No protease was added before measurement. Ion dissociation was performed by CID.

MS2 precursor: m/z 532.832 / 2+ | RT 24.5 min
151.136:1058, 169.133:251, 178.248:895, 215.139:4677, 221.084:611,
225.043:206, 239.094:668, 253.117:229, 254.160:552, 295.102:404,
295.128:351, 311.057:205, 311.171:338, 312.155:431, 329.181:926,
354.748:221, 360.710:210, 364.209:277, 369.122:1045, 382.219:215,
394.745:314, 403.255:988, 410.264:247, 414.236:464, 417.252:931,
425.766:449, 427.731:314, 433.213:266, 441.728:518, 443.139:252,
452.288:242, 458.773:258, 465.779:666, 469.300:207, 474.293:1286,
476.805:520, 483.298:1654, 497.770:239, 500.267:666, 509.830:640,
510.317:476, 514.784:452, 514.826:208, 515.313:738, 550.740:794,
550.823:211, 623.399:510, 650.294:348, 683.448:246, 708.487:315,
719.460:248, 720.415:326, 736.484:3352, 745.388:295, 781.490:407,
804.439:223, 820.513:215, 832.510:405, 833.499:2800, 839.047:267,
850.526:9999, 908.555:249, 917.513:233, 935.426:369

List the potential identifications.
RPQKLINPV, 0.99

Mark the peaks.
215.139,y2
329.181,y3
683.448,y6
908.555,y8
254.160,b2
382.219,b3
510.317,b4
623.399,b5
736.484,b6
850.526,b7
425.766,b7++
474.293,b8++
311.171,y3-H2O
312.155,y3-NH3
364.209,b3-H2O
719.460,b6-NH3
832.510,b7-H2O
833.499,b7-NH3
417.252,b7-NH3++
465.779,b8-NH3++
708.487,a6